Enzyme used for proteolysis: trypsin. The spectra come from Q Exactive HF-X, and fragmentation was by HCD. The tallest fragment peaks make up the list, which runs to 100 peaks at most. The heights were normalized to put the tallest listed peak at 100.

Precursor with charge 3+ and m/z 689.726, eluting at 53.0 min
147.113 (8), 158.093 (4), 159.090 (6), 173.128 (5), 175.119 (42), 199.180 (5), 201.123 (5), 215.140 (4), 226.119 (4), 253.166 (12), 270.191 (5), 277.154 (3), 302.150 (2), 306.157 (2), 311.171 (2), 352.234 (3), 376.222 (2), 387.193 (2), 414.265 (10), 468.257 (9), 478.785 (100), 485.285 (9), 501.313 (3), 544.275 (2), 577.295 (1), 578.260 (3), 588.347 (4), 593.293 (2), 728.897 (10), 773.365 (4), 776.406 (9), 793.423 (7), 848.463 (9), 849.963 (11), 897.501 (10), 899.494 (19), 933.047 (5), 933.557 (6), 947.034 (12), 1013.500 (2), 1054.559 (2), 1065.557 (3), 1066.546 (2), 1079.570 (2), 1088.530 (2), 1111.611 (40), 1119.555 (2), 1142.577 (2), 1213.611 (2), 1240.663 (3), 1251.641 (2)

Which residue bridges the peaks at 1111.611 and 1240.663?
The two peaks differ by 129.052; this matches glutamate (E), residue mass 129.043.

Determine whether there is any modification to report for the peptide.
None.

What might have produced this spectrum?
1. LRVLELNASDERGIQVVR 99%

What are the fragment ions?
y1-NH3: 158.093
y1: 175.119
b2-NH3: 253.166
b2: 270.191
b3-NH3: 352.234
y7(2+): 414.265
y8(2+): 478.785
y4: 501.313
y13(2+): 728.897
y14(2+): 793.423
y15(2+): 849.963
b16(2+): 897.501
y16(2+): 899.494
b17(2+): 947.034
y9-NH3: 1054.559
b10: 1111.611
b11: 1240.663

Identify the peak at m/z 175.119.
The identity of the m/z 175.119 peak is y1: the last residue (R), charge 1+.

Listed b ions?
b2, b10, b11, b16 and b17.